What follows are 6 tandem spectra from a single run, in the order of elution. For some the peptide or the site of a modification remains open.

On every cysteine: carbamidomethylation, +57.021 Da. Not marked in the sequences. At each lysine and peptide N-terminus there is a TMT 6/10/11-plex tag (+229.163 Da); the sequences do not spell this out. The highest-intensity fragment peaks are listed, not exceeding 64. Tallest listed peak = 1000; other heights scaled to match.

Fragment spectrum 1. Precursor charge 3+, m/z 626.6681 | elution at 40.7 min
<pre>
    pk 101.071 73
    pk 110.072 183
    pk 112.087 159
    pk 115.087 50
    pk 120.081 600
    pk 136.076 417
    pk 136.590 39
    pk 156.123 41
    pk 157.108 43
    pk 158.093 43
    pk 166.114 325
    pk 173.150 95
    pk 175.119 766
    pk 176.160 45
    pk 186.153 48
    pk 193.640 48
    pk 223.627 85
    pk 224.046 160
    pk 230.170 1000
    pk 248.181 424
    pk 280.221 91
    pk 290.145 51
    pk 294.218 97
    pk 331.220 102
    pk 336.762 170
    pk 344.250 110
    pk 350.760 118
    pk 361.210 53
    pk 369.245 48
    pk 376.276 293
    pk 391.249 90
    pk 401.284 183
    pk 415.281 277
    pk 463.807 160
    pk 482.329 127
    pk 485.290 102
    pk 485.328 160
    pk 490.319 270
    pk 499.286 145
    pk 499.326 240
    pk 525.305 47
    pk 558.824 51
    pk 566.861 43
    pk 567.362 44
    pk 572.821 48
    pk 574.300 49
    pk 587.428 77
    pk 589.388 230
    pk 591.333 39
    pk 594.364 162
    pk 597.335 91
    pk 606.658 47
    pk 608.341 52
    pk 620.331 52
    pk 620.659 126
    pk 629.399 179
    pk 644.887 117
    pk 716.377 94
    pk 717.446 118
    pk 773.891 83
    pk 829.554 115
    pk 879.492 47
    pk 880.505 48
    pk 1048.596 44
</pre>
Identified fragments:
* 230.17 = cleaved tag
* 175.12 = y_1
* 120.08 = imm F
* 136.08 = imm Y
* 166.11 = y_2^2+
* 629.40 = b_3-NH3
* 112.09 = imm R-NH3
* 499.29 = b_6^2+
* 482.33 = b_2-NH3
* 620.66 = prec-NH3^3+
* 331.22 = y_2
* 716.38 = b_10^2+
* 223.63 = y_3^2+
* 773.89 = b_11^2+
* 620.33 = prec-H2O^3+
* 608.34 = b_8^2+
* 572.82 = b_7^2+
* 193.64 = b_1^2+
* 879.49 = b_5-NH3
* 158.09 = y_1-NH3
* 157.11 = y_1-H2O
Proposed sequence: RLFYSTFATDDRR via the M+1 peak
Chance of being right: 0.99
Also possible: n/a

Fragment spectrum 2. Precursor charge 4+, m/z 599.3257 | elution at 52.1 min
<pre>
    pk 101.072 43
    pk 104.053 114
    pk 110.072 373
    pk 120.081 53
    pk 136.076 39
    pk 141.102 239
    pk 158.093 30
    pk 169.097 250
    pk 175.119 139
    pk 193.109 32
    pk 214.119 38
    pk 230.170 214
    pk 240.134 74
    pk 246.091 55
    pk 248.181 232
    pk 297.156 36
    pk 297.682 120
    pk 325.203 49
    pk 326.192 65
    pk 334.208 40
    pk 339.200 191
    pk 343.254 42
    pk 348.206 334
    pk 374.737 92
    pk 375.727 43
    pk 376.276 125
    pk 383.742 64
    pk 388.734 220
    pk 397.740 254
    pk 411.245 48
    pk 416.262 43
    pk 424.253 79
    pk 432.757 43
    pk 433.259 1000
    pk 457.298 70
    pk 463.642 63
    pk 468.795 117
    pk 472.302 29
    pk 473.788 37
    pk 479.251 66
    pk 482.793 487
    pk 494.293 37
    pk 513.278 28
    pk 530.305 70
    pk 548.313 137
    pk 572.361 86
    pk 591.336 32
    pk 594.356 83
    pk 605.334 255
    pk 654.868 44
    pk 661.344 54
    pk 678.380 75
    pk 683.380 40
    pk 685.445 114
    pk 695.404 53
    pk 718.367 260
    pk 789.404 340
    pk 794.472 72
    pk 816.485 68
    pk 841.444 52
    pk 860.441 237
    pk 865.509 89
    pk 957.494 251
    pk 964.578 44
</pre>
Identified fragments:
* 433.26 = b_7^2+
* 482.79 = b_8^2+
* 110.07 = imm H
* 789.40 = y_8
* 348.21 = b_5^2+
* 718.37 = y_7
* 605.33 = b_10^2+
* 397.74 = b_6^2+
* 957.49 = y_10
* 169.10 = internal-AP
* 141.10 = internal-AP-CO
* 860.44 = y_9
* 388.73 = b_6-H2O^2+
* 230.17 = cleaved tag
* 339.20 = b_5-H2O^2+
* 175.12 = y_1
* 548.31 = b_9^2+
* 297.68 = b_4^2+
* 104.05 = imm M
* 865.51 = b_7
* 594.36 = b_4
* 424.25 = b_7-H2O^2+
* 240.13 = internal-APA
* 794.47 = b_6
* 457.30 = b_3
* 530.31 = y_5
* 479.25 = y_10^2+
* 246.09 = internal-MN
* 661.34 = y_6
* 695.40 = b_5
* 654.87 = b_11^2+
* 964.58 = b_8
* 416.26 = y_4
* 683.38 = b_12^2+
* 214.12 = internal-NV
* 473.79 = b_8-H2O^2+
* 297.16 = internal-GAPA
* 158.09 = y_1-NH3
* 513.28 = y_5-NH3
Proposed sequence: GGLHTVAVMNVGAPAAGMNAAVR via the M+1 peak
Chance of being right: 0.99
Also possible: n/a

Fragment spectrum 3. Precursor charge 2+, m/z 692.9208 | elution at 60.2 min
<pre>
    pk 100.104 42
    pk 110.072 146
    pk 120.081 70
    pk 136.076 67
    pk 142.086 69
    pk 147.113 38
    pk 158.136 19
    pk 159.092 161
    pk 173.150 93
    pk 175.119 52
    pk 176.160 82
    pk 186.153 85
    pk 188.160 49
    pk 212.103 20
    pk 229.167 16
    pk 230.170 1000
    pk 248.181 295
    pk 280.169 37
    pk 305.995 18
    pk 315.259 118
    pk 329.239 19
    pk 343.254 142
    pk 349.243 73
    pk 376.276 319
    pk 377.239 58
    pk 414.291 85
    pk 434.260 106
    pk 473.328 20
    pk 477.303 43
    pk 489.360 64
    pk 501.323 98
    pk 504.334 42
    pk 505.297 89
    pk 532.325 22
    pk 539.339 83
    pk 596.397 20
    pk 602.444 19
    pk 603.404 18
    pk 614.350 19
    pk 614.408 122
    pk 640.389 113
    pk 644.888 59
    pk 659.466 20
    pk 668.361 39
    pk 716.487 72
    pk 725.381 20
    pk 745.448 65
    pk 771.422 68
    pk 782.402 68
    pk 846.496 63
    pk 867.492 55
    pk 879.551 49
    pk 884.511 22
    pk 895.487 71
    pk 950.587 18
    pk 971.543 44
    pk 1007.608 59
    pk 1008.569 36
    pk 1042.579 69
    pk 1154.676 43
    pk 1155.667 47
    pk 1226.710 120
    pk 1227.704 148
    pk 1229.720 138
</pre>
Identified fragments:
* 230.17 = cleaved tag
* 376.28 = y_1
* 343.25 = b_1
* 614.41 = b_4
* 315.26 = a_1
* 640.39 = y_3
* 501.32 = b_3
* 414.29 = b_2
* 539.34 = y_2
* 1042.58 = y_7
* 771.42 = y_4
* 136.08 = imm Y
* 745.45 = b_5
* 846.50 = b_6
* 867.49 = y_5-NH3
* 971.54 = y_6
* 884.51 = y_5
* 473.33 = a_3
* 596.40 = b_4-H2O
Proposed sequence: LASLMTYK
Chance of being right: 0.99
Also possible: n/a

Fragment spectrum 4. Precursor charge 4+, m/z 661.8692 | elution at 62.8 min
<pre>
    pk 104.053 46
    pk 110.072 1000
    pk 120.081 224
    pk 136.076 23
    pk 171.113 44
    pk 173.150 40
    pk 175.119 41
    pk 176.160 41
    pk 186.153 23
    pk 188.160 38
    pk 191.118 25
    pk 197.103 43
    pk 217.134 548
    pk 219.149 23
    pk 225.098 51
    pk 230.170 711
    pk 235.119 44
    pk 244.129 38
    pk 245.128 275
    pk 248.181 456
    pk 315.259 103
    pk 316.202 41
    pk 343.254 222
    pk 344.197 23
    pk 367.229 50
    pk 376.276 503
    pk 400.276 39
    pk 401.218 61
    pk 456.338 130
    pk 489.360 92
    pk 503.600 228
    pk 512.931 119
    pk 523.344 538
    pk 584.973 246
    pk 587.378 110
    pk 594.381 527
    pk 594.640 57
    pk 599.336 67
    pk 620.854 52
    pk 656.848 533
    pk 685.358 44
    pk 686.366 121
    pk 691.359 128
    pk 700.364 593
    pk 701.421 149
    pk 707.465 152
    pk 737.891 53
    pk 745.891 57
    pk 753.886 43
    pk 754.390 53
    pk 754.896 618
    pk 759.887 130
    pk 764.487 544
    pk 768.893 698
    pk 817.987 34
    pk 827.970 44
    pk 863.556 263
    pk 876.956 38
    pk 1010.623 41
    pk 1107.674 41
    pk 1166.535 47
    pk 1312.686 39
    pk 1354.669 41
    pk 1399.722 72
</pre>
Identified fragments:
* 110.07 = imm H
* 230.17 = cleaved tag
* 768.89 = b_11^2+
* 700.36 = b_10^2+
* 217.13 = internal-PF-CO
* 764.49 = y_5
* 523.34 = y_2
* 656.85 = b_9^2+
* 594.38 = y_3
* 376.28 = y_1
* 245.13 = internal-PF
* 863.56 = y_6
* 120.08 = imm F
* 343.25 = b_1
* 707.47 = y_4
* 701.42 = b_4
* 456.34 = b_2
* 759.89 = b_11-H2O^2+
* 691.36 = b_10-H2O^2+
* 686.37 = y_16^3+
* 512.93 = b_11^3+
* 587.38 = b_3
* 315.26 = a_1
* 1399.72 = b_10
* 599.34 = b_8^2+
* 401.22 = internal-PFVG
* 225.10 = internal-SH
* 104.05 = imm M
* 235.12 = internal-HP
* 171.11 = internal-GL
* 197.10 = internal-SH-CO
* 1010.62 = y_7
* 1107.67 = y_8
* 1312.69 = b_9
* 344.20 = internal-PFV
Proposed sequence: ILMNPQRDDSHPFVGLAFK via the M+1 peak
Chance of being right: 0.99
Also possible: n/a

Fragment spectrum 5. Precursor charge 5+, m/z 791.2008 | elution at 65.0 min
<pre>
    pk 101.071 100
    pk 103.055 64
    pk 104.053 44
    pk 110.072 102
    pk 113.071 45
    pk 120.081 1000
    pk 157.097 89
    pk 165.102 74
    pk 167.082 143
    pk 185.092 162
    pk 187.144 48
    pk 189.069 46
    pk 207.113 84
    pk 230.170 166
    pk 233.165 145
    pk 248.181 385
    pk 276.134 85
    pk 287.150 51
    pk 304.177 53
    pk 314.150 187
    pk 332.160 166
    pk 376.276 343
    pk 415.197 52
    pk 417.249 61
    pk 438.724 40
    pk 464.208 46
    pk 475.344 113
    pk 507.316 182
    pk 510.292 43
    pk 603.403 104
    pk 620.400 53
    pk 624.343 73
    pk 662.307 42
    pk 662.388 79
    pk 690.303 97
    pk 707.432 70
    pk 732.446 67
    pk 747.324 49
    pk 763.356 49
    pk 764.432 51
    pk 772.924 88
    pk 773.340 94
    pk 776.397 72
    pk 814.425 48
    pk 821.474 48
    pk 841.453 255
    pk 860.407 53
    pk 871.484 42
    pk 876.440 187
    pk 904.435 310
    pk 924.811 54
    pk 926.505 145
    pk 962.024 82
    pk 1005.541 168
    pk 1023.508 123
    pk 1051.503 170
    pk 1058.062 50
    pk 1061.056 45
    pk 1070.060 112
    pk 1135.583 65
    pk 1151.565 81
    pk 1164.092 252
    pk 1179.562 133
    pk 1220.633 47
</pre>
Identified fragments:
* 120.08 = imm F
* 376.28 = y_1
* 314.15 = internal-PSF-H2O
* 507.32 = y_2
* 332.16 = internal-PSF
* 230.17 = cleaved tag
* 110.07 = imm H
* 101.07 = imm Q
* 707.43 = y_4
* 620.40 = y_3
* 821.47 = y_5
* 104.05 = imm M
Proposed sequence: FRCPETLFQPSFIGMESAGIHETTYNSIMK via the M+2 peak
Chance of being right: 0.55
Also possible: n/a

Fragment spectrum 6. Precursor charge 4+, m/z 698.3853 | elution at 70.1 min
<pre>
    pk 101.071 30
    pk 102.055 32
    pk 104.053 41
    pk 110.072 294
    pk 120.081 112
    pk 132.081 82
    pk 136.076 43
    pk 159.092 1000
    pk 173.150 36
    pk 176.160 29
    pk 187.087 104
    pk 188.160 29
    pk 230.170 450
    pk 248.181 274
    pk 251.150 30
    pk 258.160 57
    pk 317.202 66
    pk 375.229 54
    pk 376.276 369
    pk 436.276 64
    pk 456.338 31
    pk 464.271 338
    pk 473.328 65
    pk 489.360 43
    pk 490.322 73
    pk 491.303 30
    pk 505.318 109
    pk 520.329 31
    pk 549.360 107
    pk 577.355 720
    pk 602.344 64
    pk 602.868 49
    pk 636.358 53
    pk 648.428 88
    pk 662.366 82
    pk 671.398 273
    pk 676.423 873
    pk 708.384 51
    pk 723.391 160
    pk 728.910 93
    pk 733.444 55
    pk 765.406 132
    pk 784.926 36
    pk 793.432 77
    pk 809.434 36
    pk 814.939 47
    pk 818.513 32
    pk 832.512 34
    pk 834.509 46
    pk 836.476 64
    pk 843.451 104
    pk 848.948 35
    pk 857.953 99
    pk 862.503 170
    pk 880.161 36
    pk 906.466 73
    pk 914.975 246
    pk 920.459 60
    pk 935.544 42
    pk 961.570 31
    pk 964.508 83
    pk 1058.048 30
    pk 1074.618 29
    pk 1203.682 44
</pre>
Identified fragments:
* 159.09 = imm W
* 676.42 = b_4
* 577.36 = b_3
* 230.17 = cleaved tag
* 376.28 = y_1
* 464.27 = b_2
* 110.07 = imm H
* 671.40 = y_9^2+
* 914.98 = y_13^2+
* 862.50 = b_5
* 723.39 = y_4
* 120.08 = imm F
* 505.32 = y_2
* 549.36 = a_3
* 857.95 = y_12^2+
* 728.91 = y_10^2+
* 648.43 = a_4
* 964.51 = y_14^2+
* 793.43 = y_11^2+
* 906.47 = y_13-NH3^2+
* 317.20 = b_1
* 436.28 = a_2
* 836.48 = y_5
* 636.36 = y_3
* 602.87 = y_8^2+
* 834.51 = a_5
* 935.54 = y_6
* 104.05 = imm M
* 784.93 = y_11-NH3^2+
* 848.95 = y_12-H2O^2+
* 102.06 = imm E
* 961.57 = b_6
* 251.15 = internal-HL
* 1074.62 = y_7-NH3
Proposed sequence: SFLVWVNEEDHLRVISMEK via the M+1 peak
Chance of being right: 0.99
Also possible: n/a

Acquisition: This one is from Mus musculus. The study examines how protein isoform usage in the mouse heart changes with age and with isoproterenol-induced pathological hypertrophy, compared with the fetal gene program. Adult and aged mice of both sexes received saline or isoproterenol by osmotic pump for 7 or 14 days. Left ventricle proteomes were multiplexed with TMT 10-plex. Left ventricles homogenized and sonicated, trypsin digested, TMT 10-plex labelled, high-pH reversed-phase fractionated; nanoLC on Easy-nLC, 120 min gradient, Q-Exactive HF DDA top 15. Conditions of this sample: strain: C57BL/6J; material: heart left ventricle. Protease: trypsin. For these spectra the fragmentation method was HCD.